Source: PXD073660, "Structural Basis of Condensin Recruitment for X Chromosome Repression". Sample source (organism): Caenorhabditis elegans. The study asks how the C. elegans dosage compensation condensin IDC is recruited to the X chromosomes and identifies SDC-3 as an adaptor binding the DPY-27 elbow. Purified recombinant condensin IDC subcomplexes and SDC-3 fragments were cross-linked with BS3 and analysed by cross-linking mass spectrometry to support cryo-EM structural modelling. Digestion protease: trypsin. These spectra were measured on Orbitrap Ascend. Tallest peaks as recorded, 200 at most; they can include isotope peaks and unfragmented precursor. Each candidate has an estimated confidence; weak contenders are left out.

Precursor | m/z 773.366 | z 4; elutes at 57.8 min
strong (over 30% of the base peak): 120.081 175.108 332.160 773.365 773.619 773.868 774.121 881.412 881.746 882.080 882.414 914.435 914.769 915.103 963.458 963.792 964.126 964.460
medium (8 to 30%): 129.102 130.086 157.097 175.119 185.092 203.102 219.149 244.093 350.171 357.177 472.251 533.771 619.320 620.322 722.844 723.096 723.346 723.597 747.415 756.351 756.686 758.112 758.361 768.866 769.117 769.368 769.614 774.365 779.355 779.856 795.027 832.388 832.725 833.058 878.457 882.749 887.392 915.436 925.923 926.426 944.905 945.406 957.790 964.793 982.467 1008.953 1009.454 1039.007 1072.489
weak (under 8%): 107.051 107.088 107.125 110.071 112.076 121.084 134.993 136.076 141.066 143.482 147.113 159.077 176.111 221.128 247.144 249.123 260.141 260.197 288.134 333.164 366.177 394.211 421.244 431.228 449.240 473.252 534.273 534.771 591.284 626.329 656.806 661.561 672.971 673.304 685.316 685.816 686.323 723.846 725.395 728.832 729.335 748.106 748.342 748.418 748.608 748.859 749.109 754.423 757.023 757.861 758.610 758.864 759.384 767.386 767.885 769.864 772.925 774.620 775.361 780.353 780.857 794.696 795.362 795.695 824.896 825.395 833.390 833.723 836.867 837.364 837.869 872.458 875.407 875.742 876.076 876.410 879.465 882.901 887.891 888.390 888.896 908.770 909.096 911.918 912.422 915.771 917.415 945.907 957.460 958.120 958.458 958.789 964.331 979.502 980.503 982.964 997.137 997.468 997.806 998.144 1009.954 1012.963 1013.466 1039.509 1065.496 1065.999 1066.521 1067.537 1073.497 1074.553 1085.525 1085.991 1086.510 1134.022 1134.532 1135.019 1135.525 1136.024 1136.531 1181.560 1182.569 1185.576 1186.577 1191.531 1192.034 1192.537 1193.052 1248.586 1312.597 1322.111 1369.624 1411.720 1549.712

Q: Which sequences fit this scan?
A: TTFVFLDHLKDTDTSGMDSTMKFPAER, 99%

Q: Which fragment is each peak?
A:
mz,ion
175.119,y(1)
472.251,y(4)
619.320,y(5)
747.415,y(6)
878.457,y(7)
979.502,y(8)
533.771,y(9)^2+
1181.560,y(10)
591.284,y(10)^2+
1312.597,y(11)
656.806,y(11)^2+
1369.624,y(12)
685.316,y(12)^2+
728.832,y(13)^2+
779.355,y(14)^2+
836.867,y(15)^2+
887.392,y(16)^2+
944.905,y(17)^2+
1008.953,y(18)^2+
672.971,y(18)^3+
1065.496,y(19)^2+
1134.022,y(20)^2+
756.351,y(20)^3+
1191.531,y(21)^2+
794.696,y(21)^3+
832.388,y(22)^3+
881.412,y(23)^3+
914.435,y(24)^3+
963.458,y(25)^3+
722.844,y(25)^4+
997.137,y(26)^3+
748.106,y(26)^4+
203.102,b(2)
350.171,b(3)
449.240,b(4)
1074.553,b(9)
767.386,b(13)^2+
1012.963,b(18)^2+
185.092,b(2)-H2O
332.160,b(3)-H2O
431.228,b(4)-H2O
175.108,a(2)
421.244,a(4)
768.866,parent-H2O^4+
769.117,parent-NH3^4+
773.365,parent^4+
219.149,int. FV-CO
221.128,int. TF-CO
247.144,int. FV
249.123,int. TF
260.141,int. MK
366.177,int. LDH
394.211,int. FVF
110.071,H immonium
120.081,F immonium
121.084,F immonium 13C
176.111,a(2) 13C
333.164,b(3)-H2O 13C
473.252,y(4) 13C
534.273,y(9)^2+ 13C
534.771,y(9)^2+ 13C2
620.322,y(5) 13C
673.304,y(18)^3+ 13C
685.816,y(12)^2+ 13C
686.323,y(12)^2+ 13C2
723.096,y(25)^4+ 13C
723.346,y(25)^4+ 13C2
723.597,y(25)^4+ 13C3
729.335,y(13)^2+ 13C
748.418,y(6) 13C
756.686,y(20)^3+ 13C
757.023,y(20)^3+ 13C2
767.885,b(13)^2+ 13C
769.368,parent-NH3^4+ 13C
769.614,parent-NH3^4+ 13C2
769.864,parent-NH3^4+ 13C3
773.619,parent^4+ 13C
773.868,parent^4+ 13C2
774.121,parent^4+ 13C3
779.856,y(14)^2+ 13C
780.353,y(14)^2+ 13C2
780.857,y(14)^2+ 13C3
795.027,y(21)^3+ 13C
795.362,y(21)^3+ 13C2
795.695,y(21)^3+ 13C3
832.725,y(22)^3+ 13C
833.058,y(22)^3+ 13C2
833.390,y(22)^3+ 13C3
837.364,y(15)^2+ 13C
837.869,y(15)^2+ 13C2
879.465,y(7) 13C
881.746,y(23)^3+ 13C
882.080,y(23)^3+ 13C2
882.414,y(23)^3+ 13C3
887.891,y(16)^2+ 13C
888.390,y(16)^2+ 13C2
888.896,y(16)^2+ 13C3
914.769,y(24)^3+ 13C
915.103,y(24)^3+ 13C2
915.436,y(24)^3+ 13C3
945.406,y(17)^2+ 13C
945.907,y(17)^2+ 13C2
963.792,y(25)^3+ 13C
964.126,y(25)^3+ 13C2
964.460,y(25)^3+ 13C3
980.503,y(8) 13C
997.468,y(26)^3+ 13C
997.806,y(26)^3+ 13C2
998.144,y(26)^3+ 13C3
1009.454,y(18)^2+ 13C
1009.954,y(18)^2+ 13C2
1013.466,b(18)^2+ 13C
1065.999,y(19)^2+ 13C
1134.532,y(20)^2+ 13C
1182.569,y(10) 13C
1192.034,y(21)^2+ 13C
1192.537,y(21)^2+ 13C2